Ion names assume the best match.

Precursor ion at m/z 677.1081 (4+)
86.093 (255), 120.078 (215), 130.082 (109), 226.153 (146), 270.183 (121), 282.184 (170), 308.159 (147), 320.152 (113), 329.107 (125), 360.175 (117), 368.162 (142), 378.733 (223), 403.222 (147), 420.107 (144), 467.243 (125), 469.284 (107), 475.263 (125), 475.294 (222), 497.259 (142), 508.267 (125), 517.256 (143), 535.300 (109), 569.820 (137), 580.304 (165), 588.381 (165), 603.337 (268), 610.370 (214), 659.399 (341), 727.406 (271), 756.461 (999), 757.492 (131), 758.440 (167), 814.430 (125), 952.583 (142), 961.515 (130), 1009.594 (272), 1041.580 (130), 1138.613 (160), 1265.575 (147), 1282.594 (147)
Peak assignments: 475.294 y_5; 588.381 y_6; 659.399 y_7; 756.461 y_8; 378.733 y_8 2+; 952.583 y_10; 1009.594 y_11; 270.183 b_3; 580.304 b_5; 1282.594 b_12; 961.515 y_20-H2O 2+; 282.184 PAI internal; 368.162 GYF internal; 120.078 immonium F
Putative peptide: IVGYFVSGC[Carbamidomethyl]DPSIMGIGPVPAISGALK (0.90)
Molecular formula: C123H197N29O35S2
Theoretical neutral mass: 2704.3968 Da
Error: +2.4 ppm
Residues the ladder does not order: I1-G3, Y4-F5, V6-S12, I13-I16, P18-V19, S23-K27

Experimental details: Organism(s): Homo sapiens. Proteolysis: trypsin. Instrument | TripleTOF 5600.